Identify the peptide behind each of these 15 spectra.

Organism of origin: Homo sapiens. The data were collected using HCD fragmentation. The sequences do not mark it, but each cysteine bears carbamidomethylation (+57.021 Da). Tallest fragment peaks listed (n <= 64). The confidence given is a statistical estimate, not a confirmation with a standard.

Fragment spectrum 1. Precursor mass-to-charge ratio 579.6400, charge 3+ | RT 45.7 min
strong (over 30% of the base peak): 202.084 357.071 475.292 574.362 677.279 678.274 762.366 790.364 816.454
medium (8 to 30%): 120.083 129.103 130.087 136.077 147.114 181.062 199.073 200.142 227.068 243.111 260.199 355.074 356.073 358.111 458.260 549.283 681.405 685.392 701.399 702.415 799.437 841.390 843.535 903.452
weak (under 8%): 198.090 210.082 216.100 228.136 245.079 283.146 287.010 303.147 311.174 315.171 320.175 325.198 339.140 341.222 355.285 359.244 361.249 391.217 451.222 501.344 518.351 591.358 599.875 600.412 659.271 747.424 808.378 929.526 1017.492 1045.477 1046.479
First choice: (carb)-Q(deam)AYCKLINQVNTIK
Reliability: 98%
Assignments: 677.279 -> b5-H2O+ | 816.454 -> y7+ | 574.362 -> y5+ | 790.364 -> b6-H2O+ | 678.274 -> b5-NH3+ | 475.292 -> y4+ | 136.077 -> Y immonium | 200.142 -> IN-CO internal | 903.452 -> b7-H2O+ | 147.114 -> y1+ | 799.437 -> y7-NH3+ | 260.199 -> y2+ | 702.415 -> y6+ | 129.103 -> y1-H2O+ | 685.392 -> y6-NH3+ | 130.087 -> y1-NH3+ | 458.260 -> y4-NH3+ | 227.068 -> b2-NH3+ | 243.111 -> NQ internal | 216.100 -> a2+ | 929.526 -> y8+ | 361.249 -> y3+ | 341.222 -> LIN internal | 228.136 -> IN internal | 747.424 -> y12++ | 1017.492 -> b8-H2O+ | 315.171 -> VNT internal | 808.378 -> b6+ | 339.140 -> b5-H2O++

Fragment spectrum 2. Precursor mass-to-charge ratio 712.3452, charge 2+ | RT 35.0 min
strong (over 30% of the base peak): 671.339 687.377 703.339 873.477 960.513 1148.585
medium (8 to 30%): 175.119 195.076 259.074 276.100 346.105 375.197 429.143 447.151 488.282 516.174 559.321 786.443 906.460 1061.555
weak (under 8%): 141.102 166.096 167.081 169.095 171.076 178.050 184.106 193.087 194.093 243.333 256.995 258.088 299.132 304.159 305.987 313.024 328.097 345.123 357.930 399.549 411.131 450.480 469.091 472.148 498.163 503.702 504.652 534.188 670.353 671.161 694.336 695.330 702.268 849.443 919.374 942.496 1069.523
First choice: QM(ox)STSSVQALAER
Reliability: 99%
Assignments: 703.339 -> p-H2O++ | 687.377 -> y6+ | 960.513 -> y9+ | 1148.585 -> y11+ | 873.477 -> y8+ | 375.197 -> y3+ | 786.443 -> y7+ | 559.321 -> y5+ | 1061.555 -> y10+ | 259.074 -> b2-NH3+ | 488.282 -> y4+ | 175.119 -> y1+ | 276.100 -> b2+ | 447.151 -> b4-NH3+ | 346.105 -> b3-NH3+ | 670.353 -> y6-NH3+ | 304.159 -> y2+ | 919.374 -> b9-NH3+ | 942.496 -> y9-H2O+ | 534.188 -> b5-NH3+ | 258.088 -> b2-H2O+ | 299.132 -> b3-CH4SO+ | 345.123 -> b3-H2O+

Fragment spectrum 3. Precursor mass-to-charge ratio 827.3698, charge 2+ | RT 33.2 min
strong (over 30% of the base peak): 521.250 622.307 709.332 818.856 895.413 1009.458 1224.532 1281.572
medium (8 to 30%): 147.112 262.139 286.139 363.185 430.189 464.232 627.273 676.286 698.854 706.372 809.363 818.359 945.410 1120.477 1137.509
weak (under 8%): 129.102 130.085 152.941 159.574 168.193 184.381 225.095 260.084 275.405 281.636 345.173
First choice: LGDSGSQNWSTGTTDK
Reliability: 99%
Assignments: 709.332 -> y7+ | 1009.458 -> y9+ | 895.413 -> y8+ | 622.307 -> y6+ | 521.250 -> y5+ | 1281.572 -> y12+ | 818.856 -> p-NH3++ | 1224.532 -> y11+ | 363.185 -> y3+ | 818.359 -> p-H2O++ | 286.139 -> b3+ | 1137.509 -> y10+ | 676.286 -> y13-NH3++ | 1120.477 -> y10-NH3+ | 430.189 -> b5+ | 464.232 -> y4+ | 262.139 -> y2+ | 945.410 -> b9+ | 627.273 -> b7-H2O+ | 147.112 -> y1+ | 345.173 -> y3-H2O+ | 129.102 -> y1-H2O+ | 130.085 -> y1-NH3+

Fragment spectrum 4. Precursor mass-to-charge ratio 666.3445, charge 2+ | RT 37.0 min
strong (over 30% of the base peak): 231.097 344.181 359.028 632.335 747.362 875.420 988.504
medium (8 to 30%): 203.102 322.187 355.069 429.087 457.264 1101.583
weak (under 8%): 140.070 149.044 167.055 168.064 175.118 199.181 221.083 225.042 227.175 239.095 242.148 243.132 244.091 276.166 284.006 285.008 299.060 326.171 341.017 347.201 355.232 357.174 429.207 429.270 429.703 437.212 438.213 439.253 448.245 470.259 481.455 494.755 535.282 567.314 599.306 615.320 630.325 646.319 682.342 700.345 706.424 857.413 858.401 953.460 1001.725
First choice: TELLQDPSTATR
Reliability: 99%
Assignments: 632.335 -> y6+ | 231.097 -> b2+ | 875.420 -> y8+ | 344.181 -> b3+ | 747.362 -> y7+ | 988.504 -> y9+ | 203.102 -> a2+ | 1101.583 -> y10+ | 457.264 -> b4+ | 858.401 -> y8-NH3+ | 227.175 -> LL internal | 199.181 -> LL-CO internal | 438.213 -> y8++ | 175.118 -> y1+ | 242.148 -> LQ internal | 429.270 -> a4+ | 470.259 -> LLQD internal | 326.171 -> b3-H2O+ | 357.174 -> LQD internal | 429.207 -> y8-H2O++ | 355.232 -> LLQ internal | 857.413 -> y8-H2O+ | 494.755 -> y9++ | 244.091 -> QD internal | 535.282 -> y5+ | 276.166 -> y2+ | 347.201 -> y3+ | 439.253 -> b4-H2O+ | 700.345 -> b6+ | 567.314 -> b5-H2O+ | 682.342 -> b6-H2O+ | 243.132 -> EL internal | 429.703 -> y8-NH3++

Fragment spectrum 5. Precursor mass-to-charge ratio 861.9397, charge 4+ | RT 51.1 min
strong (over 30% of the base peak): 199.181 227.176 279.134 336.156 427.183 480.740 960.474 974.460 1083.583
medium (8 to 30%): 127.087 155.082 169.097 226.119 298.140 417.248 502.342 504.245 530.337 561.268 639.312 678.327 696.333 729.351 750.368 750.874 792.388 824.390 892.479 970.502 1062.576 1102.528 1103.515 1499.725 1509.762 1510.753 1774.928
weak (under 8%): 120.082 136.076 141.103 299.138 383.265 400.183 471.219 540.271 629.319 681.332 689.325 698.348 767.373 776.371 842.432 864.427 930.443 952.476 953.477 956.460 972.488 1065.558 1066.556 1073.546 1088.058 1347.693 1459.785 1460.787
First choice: LIVGFPTYGHNFILSNPSNTGIGAPTSGAGPAGPY
Reliability: 90%
Assignments: 279.134 -> y2+ | 974.460 -> y11+ | 199.181 -> a2+ | 227.176 -> b2+ | 336.156 -> y3+ | 561.268 -> y6+ | 504.245 -> y5+ | 970.502 -> b18-H2O++ | 530.337 -> b5+ | 1102.528 -> y13+ | 417.248 -> IVGF internal | 1510.753 -> b31-H2O++ | 502.342 -> a5+ | 226.119 -> GAP internal | 471.219 -> PTSGAG internal | 299.138 -> SNP internal | 400.183 -> PSNT internal | 120.082 -> F immonium | 136.076 -> Y immonium | 383.265 -> b4+ | 1460.787 -> b13+ M+1 | 689.325 -> y8+ | 956.460 -> y11-H2O+ | 1459.785 -> b13+

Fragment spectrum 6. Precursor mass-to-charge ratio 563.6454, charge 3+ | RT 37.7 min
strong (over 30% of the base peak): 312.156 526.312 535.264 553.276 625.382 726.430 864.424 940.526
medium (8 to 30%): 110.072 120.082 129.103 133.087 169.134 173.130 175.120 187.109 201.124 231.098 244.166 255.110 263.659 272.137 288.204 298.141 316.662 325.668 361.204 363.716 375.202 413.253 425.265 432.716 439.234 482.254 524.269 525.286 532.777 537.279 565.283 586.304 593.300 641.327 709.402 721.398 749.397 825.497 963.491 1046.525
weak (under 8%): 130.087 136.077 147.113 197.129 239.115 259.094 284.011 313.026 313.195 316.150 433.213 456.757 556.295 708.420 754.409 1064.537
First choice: DRPPSPVN(deam)VTVTHLR
Reliability: 99%
Assignments: 726.430 -> y6+ | 553.276 -> b5+ | 864.424 -> b8+ | 526.312 -> y4+ | 625.382 -> y5+ | 940.526 -> y8+ | 535.264 -> b5-H2O+ | 312.156 -> PVN(deam) internal | 749.397 -> b7+ | 325.668 -> b6++ | 175.120 -> y1+ | 425.265 -> y3+ | 173.130 -> VT-CO internal | 272.137 -> b2+ | 255.110 -> b2-NH3+ | 363.716 -> y6++ | 825.497 -> y7+ | 169.134 -> PV-CO internal | 963.491 -> b9+ | 110.072 -> H immonium | 721.398 -> a7+ | 201.124 -> VT internal | 263.659 -> y4++ | 288.204 -> y2+ | 432.716 -> b8++ | 709.402 -> y13++ | 375.202 -> b7++ | 593.300 -> PPSPVN(deam) internal | 1046.525 -> b10-H2O+ | 439.234 -> TVTH internal | 316.662 -> b6-H2O++ | 532.777 -> b10++ | 482.254 -> b9++ | 413.253 -> y7++ | 298.141 -> N(deam)VT-H2O internal | 316.150 -> N(deam)VT internal | 197.129 -> PV internal | 239.115 -> TH internal | 1064.537 -> b10+ | 708.420 -> y6-H2O+ | 313.195 -> y5++

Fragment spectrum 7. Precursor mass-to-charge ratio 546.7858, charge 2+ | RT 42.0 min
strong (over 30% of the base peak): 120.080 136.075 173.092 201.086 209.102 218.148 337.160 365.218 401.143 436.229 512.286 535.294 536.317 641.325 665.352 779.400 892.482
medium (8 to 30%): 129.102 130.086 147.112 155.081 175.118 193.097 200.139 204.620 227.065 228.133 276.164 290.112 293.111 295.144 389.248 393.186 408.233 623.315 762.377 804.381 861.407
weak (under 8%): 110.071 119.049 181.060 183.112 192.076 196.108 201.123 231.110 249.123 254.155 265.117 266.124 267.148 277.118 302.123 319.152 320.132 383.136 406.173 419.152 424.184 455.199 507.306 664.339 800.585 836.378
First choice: AELNEFLTR
Reliability: 90%
Assignments: 779.400 -> y6+ | 536.317 -> y4+ | 201.086 -> b2+ | 892.482 -> y7+ | 173.092 -> a2+ | 120.080 -> F immonium | 665.352 -> y5+ | 389.248 -> y3+ | 276.164 -> y2+ | 175.118 -> y1+ | 762.377 -> y6-NH3+

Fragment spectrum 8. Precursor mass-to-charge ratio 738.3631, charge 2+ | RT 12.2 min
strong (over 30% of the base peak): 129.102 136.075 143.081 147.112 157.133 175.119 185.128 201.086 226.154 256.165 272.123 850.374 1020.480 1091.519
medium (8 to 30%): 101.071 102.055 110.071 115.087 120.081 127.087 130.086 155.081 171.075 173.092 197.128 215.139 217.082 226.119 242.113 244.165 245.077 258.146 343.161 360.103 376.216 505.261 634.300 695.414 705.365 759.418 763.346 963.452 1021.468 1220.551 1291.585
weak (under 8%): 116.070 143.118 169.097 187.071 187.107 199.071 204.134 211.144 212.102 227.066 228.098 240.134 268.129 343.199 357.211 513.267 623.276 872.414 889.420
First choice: IAAEAGLSEEETQK
Reliability: 99%
Assignments: 185.128 -> b2+ | 129.102 -> y1-H2O+ | 1020.480 -> y9+ | 850.374 -> y7+ | 157.133 -> a2+ | 1091.519 -> y10+ | 201.086 -> AE internal | 147.112 -> y1+ | 143.081 -> AA internal | 272.123 -> AAE internal | 256.165 -> b3+ | 102.055 -> E immonium | 115.087 -> AA-CO internal | 101.071 -> Q immonium | 130.086 -> y1-NH3+ | 376.216 -> y3+ | 1291.585 -> y12+ | 763.346 -> y6+ | 963.452 -> y8+ | 505.261 -> y4+ | 1220.551 -> y11+ | 173.092 -> AE-CO internal | 343.161 -> AAEA internal | 217.082 -> SE internal | 634.300 -> y5+ | 258.146 -> y2-NH3+ | 513.267 -> b6+ | 199.071 -> SE-H2O internal

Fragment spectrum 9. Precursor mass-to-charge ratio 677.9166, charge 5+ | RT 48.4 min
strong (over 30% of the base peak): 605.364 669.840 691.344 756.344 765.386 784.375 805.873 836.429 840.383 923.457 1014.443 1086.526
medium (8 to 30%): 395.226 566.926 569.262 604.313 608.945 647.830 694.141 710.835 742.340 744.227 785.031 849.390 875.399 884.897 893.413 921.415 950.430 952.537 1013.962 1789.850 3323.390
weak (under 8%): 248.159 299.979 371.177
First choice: LTGLGHRSDHYNCVSSGGQCLYSACPIFTK
Reliability: 90%
Assignments: 923.457 -> y8+ | 605.364 -> y5+ | 1086.526 -> y9+ | 805.873 -> b14++ | 756.344 -> b13++ | 836.429 -> y7+ | 765.386 -> y6+ | 840.383 -> b15-H2O++ | 395.226 -> y3+ | 1013.962 -> b19++ | 921.415 -> b17++ | 849.390 -> b15++ | 248.159 -> y2+

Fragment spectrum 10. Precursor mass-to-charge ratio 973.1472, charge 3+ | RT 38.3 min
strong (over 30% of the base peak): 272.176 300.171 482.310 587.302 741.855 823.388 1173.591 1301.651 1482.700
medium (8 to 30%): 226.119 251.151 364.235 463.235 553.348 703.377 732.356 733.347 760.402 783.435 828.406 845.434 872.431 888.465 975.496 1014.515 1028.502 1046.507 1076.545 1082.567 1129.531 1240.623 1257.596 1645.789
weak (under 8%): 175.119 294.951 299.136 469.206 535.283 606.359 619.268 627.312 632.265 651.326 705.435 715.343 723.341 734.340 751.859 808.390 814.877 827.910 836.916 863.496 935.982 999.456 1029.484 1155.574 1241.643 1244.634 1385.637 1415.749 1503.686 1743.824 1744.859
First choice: YGHNFILSNPSNTGIGAPTSGAGPAGPYAK with an M+1 precursor
Reliability: 90%
Assignments: 1173.591 -> y13+ | 1301.651 -> y15+ | 587.302 -> y13++ | 760.402 -> y8+ | 1046.507 -> b9+ | 975.496 -> y11+ | 888.465 -> y10+ | 732.356 -> b6+ | 226.119 -> GAP internal | 703.377 -> y7+ | 845.434 -> b7+ | 828.406 -> b7-NH3+ | 1076.545 -> y12+ | 1028.502 -> b9-H2O+ | 872.431 -> b17++ | 1244.634 -> y14+ | 751.859 -> b14++ | 1155.574 -> y13-H2O+ | 619.268 -> b5+ | 651.326 -> y15++ | 1743.824 -> b17+ | 836.916 -> b16++ | 535.283 -> y5+ | 723.341 -> b13++ | 1029.484 -> b9-NH3+ | 935.982 -> y21++ | 808.390 -> b15++ | 299.136 -> SNP internal | 827.910 -> b16-H2O++

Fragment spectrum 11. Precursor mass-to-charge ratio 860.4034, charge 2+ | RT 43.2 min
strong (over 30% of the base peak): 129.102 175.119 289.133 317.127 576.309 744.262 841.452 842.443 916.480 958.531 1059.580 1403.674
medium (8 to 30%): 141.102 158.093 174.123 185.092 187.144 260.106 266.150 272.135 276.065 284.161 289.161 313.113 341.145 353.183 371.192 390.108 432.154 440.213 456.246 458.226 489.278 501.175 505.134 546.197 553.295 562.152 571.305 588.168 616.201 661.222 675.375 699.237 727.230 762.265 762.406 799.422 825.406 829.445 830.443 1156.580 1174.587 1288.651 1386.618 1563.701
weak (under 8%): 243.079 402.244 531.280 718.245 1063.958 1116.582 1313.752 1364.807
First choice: (carb)-ICDNDTVPSVSSINR
Reliability: 99%
Assignments: 129.102 -> a1+ | 842.443 -> y8-NH3+ | 175.119 -> y1+ | 841.452 -> y8-H2O+ | 958.531 -> y9+ | 317.127 -> b2+ | 1403.674 -> y13+ | 744.262 -> b6-H2O+ | 1059.580 -> y10+ | 576.309 -> y5+ | 289.133 -> a2+ | 1563.701 -> y14+ | 661.222 -> b5+ | 432.154 -> b3+ | 272.135 -> y2-NH3+ | 1288.651 -> y12+ | 505.134 -> CDND internal | 289.161 -> y2+ | 284.161 -> VPS internal | 371.192 -> PSVS internal | 390.108 -> CDN internal | 546.197 -> b4+ | 762.265 -> b6+ | 458.226 -> PSVSS internal | 276.065 -> CD internal | 762.406 -> y7+ | 675.375 -> y6+ | 571.305 -> PSVSSI internal | 489.278 -> y4+ | 185.092 -> PS internal | 266.150 -> VPS-H2O internal | 158.093 -> y1-NH3+ | 402.244 -> y3+

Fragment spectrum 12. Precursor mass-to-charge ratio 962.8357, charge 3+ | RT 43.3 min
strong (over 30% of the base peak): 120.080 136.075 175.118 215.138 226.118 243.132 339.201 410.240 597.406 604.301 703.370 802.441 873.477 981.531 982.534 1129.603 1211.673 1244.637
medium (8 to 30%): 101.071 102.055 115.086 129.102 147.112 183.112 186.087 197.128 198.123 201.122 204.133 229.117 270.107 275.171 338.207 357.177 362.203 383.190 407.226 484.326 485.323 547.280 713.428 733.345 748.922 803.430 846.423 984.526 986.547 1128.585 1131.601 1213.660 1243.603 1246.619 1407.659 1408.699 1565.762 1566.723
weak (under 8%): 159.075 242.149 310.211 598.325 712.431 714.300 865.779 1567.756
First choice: (ac)-QDAFSALGQSCLLELPQIAVVGGQSAGK
Reliability: 90%
Assignments: 604.301 -> y7+ | 703.370 -> y8+ | 873.477 -> y10+ | 1211.673 -> y13+ | 339.201 -> LPQ internal | 120.080 -> F immonium | 802.441 -> y9+ | 410.240 -> PQIA internal | 986.547 -> y11+ | 547.280 -> y6+ | 129.102 -> y1-H2O+ | 362.203 -> y4+ | 204.133 -> y2+ | 147.112 -> y1+ | 275.171 -> y3+ | 102.055 -> E immonium | 101.071 -> Q immonium | 242.149 -> ALG internal

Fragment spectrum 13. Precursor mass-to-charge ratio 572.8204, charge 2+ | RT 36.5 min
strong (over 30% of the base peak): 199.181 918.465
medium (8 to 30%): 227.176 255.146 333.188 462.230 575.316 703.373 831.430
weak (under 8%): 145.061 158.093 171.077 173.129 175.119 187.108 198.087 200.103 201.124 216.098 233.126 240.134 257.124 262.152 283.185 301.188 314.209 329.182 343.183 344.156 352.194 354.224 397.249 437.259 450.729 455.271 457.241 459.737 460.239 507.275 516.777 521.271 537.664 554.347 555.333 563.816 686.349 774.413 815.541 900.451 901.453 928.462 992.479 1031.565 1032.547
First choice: LLSGAQLEASR
Reliability: 99%
Assignments: 918.465 -> y9+ | 199.181 -> a2+ | 831.430 -> y8+ | 227.176 -> b2+ | 703.373 -> y6+ | 575.316 -> y5+ | 462.230 -> y4+ | 333.188 -> y3+ | 774.413 -> y7+ | 175.119 -> y1+ | 563.816 -> p-H2O++ | 686.349 -> y6-NH3+ | 216.098 -> SGA internal | 344.156 -> SGAQ internal | 201.124 -> LS internal | 329.182 -> LSGA internal | 900.451 -> y9-H2O+ | 507.275 -> y10-H2O++ | 158.093 -> y1-NH3+ | 314.209 -> b3+ | 198.087 -> SGA-H2O internal | 145.061 -> SG internal | 352.194 -> y6++ | 262.152 -> y2+ | 450.729 -> y9-H2O++ | 459.737 -> y9++ | 343.183 -> y6-H2O++ | 257.124 -> GAQ internal | 200.103 -> AQ internal | 173.129 -> LS-CO internal

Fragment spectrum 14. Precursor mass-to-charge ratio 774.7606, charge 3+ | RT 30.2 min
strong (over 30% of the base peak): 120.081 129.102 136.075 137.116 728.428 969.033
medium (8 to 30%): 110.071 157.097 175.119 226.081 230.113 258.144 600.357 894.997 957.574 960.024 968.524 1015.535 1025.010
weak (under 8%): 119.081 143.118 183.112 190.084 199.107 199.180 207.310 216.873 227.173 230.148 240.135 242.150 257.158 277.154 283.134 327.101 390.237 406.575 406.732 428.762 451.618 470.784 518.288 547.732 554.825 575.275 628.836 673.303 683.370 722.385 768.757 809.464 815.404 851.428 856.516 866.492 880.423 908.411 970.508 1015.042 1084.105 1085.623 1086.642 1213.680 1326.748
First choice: GVTQFGNKYIQQTKPLTLER with an M+1 precursor
Reliability: 90%
Assignments: 728.428 -> y6+ | 129.102 -> a2+ | 136.075 -> Y immonium | 969.033 -> y16++ M+1 | 120.081 -> F immonium | 157.097 -> b2+ | 230.113 -> TQ internal | 894.997 -> y15++ | 175.119 -> y1+ | 968.524 -> y16++ | 957.574 -> y8+ | 960.024 -> y16-NH3++ | 258.144 -> b3+ | 1213.680 -> y10+ | 856.516 -> y7+ | 815.404 -> b8-NH3+ | 722.385 -> y18+++ | 1326.748 -> y11+ | 1085.623 -> y9+ | 230.148 -> a3+ | 768.757 -> p-NH3+++ | 242.150 -> IQ internal | 866.492 -> y14++ | 809.464 -> y13++ | 240.135 -> b3-H2O+ | 428.762 -> y7++ | 518.288 -> y4+ | 277.154 -> YI internal | 470.784 -> y8-NH3++

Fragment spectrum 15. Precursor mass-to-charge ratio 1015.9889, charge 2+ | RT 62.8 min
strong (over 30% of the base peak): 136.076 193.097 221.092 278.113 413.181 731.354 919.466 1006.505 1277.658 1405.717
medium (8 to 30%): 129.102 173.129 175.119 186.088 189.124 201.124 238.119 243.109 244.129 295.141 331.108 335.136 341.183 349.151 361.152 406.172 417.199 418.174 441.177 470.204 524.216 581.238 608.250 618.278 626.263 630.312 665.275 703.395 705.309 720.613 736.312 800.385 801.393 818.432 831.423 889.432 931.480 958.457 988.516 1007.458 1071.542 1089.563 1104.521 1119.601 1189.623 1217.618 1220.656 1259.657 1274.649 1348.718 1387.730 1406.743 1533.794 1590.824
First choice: GYGYGQGAGTLSTDKGESLGI
Reliability: 99%
Assignments: 193.097 -> a2+ | 136.076 -> Y immonium | 1405.717 -> y15+ | 278.113 -> b3+ | 1006.505 -> y10+ | 1277.658 -> y13+ | 221.092 -> b2+ | 413.181 -> a4+ | 919.466 -> y9+ | 703.395 -> y7+ | 736.312 -> b8-H2O+ | 1590.824 -> y17+ | 1119.601 -> y11+ | 189.124 -> y2+ | 186.088 -> GQ internal | 608.250 -> b6-H2O+ | 243.109 -> GQG internal | 818.432 -> y8+ | 1348.718 -> y14+ | 201.124 -> LS internal | 349.151 -> YGQ internal | 665.275 -> b7-H2O+ | 1220.656 -> y12+ | 626.263 -> b6+ | 1387.730 -> y15-H2O+ | 244.129 -> DK internal | 801.393 -> y8-NH3+ | 441.177 -> b4+ | 173.129 -> LS-CO internal | 1259.657 -> y13-H2O+ | 1007.458 -> p-NH3++ | 406.172 -> GYGQ internal | 417.199 -> LSTD internal | 1533.794 -> y16+